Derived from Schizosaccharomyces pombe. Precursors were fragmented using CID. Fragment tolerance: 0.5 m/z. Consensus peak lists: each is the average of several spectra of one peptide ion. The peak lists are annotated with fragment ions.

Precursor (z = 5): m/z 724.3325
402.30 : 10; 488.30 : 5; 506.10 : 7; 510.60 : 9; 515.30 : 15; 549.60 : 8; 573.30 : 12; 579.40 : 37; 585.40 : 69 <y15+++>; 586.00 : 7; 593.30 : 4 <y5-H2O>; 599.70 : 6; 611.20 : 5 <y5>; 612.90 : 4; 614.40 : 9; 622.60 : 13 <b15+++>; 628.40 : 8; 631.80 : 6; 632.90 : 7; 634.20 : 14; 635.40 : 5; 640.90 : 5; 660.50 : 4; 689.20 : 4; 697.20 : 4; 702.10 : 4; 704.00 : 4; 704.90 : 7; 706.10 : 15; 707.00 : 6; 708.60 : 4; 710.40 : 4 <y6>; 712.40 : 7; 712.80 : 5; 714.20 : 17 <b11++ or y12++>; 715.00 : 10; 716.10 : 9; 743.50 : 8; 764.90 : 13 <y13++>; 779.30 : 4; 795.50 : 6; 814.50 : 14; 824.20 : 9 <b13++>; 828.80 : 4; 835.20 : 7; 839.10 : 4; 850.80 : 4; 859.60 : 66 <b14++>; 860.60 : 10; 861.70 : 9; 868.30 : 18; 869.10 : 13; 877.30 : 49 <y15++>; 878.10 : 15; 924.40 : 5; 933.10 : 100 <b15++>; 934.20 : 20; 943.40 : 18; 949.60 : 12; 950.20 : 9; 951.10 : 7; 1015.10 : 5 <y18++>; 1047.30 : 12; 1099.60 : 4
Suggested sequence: NC[Carbamidomethyl]FPHHGYIWNYGAFPQTYEDPNVVHPETK
How sure: highly likely
Calculated mass: 3616.6259 Da; Protein match: Inorganic pyrophosphatase (ppa1, P19117); Protein's organism: Schizosaccharomyces pombe; Order taken from the database: N1-Y12, P16-Q17, T18-V24, H26-K30